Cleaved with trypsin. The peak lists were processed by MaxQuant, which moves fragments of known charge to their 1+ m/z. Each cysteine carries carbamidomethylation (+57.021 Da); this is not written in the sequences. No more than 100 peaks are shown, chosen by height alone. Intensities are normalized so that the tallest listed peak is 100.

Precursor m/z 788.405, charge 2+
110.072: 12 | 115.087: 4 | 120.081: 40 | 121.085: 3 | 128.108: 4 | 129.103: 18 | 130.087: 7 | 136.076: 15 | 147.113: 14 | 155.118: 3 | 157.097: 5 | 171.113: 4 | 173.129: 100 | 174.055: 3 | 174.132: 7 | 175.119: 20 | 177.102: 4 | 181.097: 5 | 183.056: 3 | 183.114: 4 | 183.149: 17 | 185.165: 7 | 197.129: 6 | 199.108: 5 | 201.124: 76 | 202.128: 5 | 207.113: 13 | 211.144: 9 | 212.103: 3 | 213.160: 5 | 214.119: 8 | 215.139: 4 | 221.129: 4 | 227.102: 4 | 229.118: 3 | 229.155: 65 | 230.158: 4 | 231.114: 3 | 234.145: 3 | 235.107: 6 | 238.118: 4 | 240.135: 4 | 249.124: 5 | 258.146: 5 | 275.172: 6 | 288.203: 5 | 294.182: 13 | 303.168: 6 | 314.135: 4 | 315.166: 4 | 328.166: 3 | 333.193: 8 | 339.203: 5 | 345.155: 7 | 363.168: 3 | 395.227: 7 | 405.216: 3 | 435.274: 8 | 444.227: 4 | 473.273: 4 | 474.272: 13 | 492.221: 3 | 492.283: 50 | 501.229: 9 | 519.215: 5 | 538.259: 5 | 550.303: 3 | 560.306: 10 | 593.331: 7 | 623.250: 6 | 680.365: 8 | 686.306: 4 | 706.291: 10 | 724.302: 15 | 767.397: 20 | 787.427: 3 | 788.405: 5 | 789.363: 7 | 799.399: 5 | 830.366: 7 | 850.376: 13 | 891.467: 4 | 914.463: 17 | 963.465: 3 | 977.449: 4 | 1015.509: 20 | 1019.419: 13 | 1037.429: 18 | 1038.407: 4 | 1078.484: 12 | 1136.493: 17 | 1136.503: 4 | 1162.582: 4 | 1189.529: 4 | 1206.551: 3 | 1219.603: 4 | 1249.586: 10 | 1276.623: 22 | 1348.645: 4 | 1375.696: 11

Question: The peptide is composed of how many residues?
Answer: It has 15 residues.

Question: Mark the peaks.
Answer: y1 = 147.113; y2 = 294.182; y3 = 395.227; y4 = 492.283; y5 = 593.331; y6 = 680.365; y7 = 767.397; y8 = 914.463; y9 = 1015.509; y10 = 1162.582; y11 = 1219.603; y12 = 1276.623; y13 = 1375.696; b2 = 201.124; y1-18 = 129.103; y1-17 = 130.087; y4-18 = 474.272; b2-18 = 183.114; b4-18 = 339.203; a2 = 173.129; prec^2 = 788.405; int(VG) = 157.097; int(TP-28) = 171.113; int(TP-18) = 181.097; int(TP) = 199.108; int(FS-28) = 207.113; int(VGG) = 214.119; int(FT-28) = 221.129; int(FT-18) = 231.114; int(FS) = 235.107; int(FT) = 249.124; int(GGFT) = 363.168; immonium F = 120.081; immonium F M+1 = 121.085; a2 M+1 = 174.132; b2 M+1 = 202.128

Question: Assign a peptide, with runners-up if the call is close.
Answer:
  TVVGGFTFSSTPTFK 0.99

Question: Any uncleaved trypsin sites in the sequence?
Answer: No missed sites.

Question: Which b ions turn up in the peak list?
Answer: b2.